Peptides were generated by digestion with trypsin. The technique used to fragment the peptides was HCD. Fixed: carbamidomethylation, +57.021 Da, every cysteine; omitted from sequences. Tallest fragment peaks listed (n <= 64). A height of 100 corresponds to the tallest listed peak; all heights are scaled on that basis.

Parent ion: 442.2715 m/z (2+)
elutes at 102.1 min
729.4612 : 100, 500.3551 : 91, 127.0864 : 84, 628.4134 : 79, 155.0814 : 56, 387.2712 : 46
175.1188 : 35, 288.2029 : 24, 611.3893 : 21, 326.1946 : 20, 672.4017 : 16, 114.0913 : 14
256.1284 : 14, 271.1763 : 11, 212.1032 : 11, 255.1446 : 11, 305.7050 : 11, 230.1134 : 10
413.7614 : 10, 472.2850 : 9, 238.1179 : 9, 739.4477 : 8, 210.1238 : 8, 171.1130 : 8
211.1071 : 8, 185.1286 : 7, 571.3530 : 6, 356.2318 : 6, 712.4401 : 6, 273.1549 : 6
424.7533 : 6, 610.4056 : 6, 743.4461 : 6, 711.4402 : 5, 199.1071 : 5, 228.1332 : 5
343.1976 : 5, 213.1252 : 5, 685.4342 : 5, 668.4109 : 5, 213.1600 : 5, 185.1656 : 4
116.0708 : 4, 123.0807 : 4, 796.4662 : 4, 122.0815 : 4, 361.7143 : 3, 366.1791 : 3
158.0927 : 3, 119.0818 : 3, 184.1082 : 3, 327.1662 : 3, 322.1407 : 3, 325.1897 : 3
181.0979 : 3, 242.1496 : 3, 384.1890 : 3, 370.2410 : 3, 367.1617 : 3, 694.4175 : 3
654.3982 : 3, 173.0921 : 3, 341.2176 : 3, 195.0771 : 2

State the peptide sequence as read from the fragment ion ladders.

The neutral mass of the precursor (m/z 442.2715, 2+) is 882.528 Da.

y fragments, read from the C-terminus, starting with one water and one proton (19.018):
y1 175.1188: +156.1010 = R
y2 288.2029: +113.0841 = L/I
y3 387.2712: +99.0683 = V
y4 500.3551: +113.0839 = L/I
y5 628.4134: +128.0583 = Q
y6 729.4612: +101.0478 = T
Last y ion to MH+: 154.07 = a gap, perhaps G + P

b series, read from the N-terminus, beginning at a proton (1.007):
b2 155.0814: +154.0741 = a gap, perhaps G + P
b3 256.1284: +101.0470 = T
b4 384.1890: +128.0606 = Q

These singly charged ions give only part of the sequence: <gap 154.0741>TQLVLR. L is written for L/I.

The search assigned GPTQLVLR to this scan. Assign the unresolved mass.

154.0741: GP, 154.074 by calculation
The peptide's calculated mass is 882.529 Da.

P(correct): 99%
Labelled peaks: y1+ 175.1188; y2+ 288.2029; y3+ 387.2712; y4+ 500.3551; y5+ 628.4134; y6+ 729.4612; y7++ 413.7614; b2+ 155.0814; b3+ 256.1284; b4+ 384.1890; y1-NH3+ 158.0927; y2-NH3+ 271.1763; y3-NH3+ 370.2410; y5-NH3+ 611.3893; y6-NH3+ 712.4401; y6-H2O++ 356.2318; b3-H2O+ 238.1179; b4-H2O+ 366.1791; b4-NH3+ 367.1617; a2+ 127.0864; a3+ 228.1332; internal PT-CO 171.1130; internal PT-H2O 181.0979; internal LV-CO 185.1656; internal PT 199.1071; internal TQ-H2O 212.1032; internal LV 213.1600; internal TQ 230.1134; internal QL 242.1496; internal TQL-H2O 325.1897; internal PTQ 327.1662; internal QLV 341.2176; internal TQL 343.1976